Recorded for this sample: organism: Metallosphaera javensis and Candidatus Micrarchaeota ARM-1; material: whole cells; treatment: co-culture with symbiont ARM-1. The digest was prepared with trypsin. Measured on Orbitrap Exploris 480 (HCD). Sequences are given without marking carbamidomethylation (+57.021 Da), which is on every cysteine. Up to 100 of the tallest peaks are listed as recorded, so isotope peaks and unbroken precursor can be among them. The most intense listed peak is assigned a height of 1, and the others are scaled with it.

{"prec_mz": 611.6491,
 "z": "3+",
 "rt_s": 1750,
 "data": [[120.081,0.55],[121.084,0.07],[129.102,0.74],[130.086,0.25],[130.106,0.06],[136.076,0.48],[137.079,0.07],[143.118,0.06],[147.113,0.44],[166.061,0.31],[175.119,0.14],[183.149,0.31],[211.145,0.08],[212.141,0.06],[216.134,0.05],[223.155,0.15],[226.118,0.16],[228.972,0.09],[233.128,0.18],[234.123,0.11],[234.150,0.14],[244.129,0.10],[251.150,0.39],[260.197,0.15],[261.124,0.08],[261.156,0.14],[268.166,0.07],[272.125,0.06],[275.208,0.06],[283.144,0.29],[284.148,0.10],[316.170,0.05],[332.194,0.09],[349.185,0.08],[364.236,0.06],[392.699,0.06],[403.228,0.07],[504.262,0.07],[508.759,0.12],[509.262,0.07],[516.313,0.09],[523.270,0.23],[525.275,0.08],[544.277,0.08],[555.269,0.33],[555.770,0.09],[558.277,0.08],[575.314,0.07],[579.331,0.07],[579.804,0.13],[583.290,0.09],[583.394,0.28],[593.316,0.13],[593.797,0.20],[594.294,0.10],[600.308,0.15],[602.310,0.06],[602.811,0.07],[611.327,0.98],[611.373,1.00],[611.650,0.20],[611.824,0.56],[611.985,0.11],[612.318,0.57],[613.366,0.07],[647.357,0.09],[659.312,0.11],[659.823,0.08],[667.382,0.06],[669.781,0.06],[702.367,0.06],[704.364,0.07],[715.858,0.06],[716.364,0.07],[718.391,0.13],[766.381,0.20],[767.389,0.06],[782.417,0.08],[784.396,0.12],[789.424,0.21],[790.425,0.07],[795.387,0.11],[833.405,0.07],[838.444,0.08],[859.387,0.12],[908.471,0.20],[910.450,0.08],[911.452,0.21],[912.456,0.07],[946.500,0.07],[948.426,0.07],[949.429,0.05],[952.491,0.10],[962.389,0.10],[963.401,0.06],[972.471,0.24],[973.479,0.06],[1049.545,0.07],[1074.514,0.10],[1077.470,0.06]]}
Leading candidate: ADREKPSPYAAMLAANK
P(correct): 99%
Modifications: none
Calculated monoisotopic mass: 1831.9251 Da
Error: +0.2 ppm
Explained intensity: 32%
Order not shown by the fragments: A1-K5
Assigned peaks: 129.102 = y1-H2O | 136.076 = immonium Y | 147.113 = y1 | 130.086 = y1-NH3 | 789.424 = y8 | 611.650 = precursor+++ | 593.797 = b11++ | 766.381 = b7-H2O | 600.308 = b5 | 261.156 = y2 | 718.391 = y7 | 784.396 = b7 | 659.312 = b12++ | 611.985 = precursor+++ iso1 | 244.129 = y2-NH3 | 594.294 = b11++ iso1 | 952.491 = y9 | 647.357 = y6 | 332.194 = y3 | 516.313 = y5 | 583.290 = b5-NH3 | 558.277 = b10++ | 349.185 = b6++ | 525.275 = y10++ | 137.079 = immonium Y iso1 | 1049.545 = y10 | 403.228 = y4 | 790.425 = y8 iso1 | 716.364 = b13++ iso1 | 767.389 = b7-H2O iso1 | 130.106 = y1-H2O iso1 | 392.699 = b7++ | 715.858 = b13++ | 316.170 = internal AML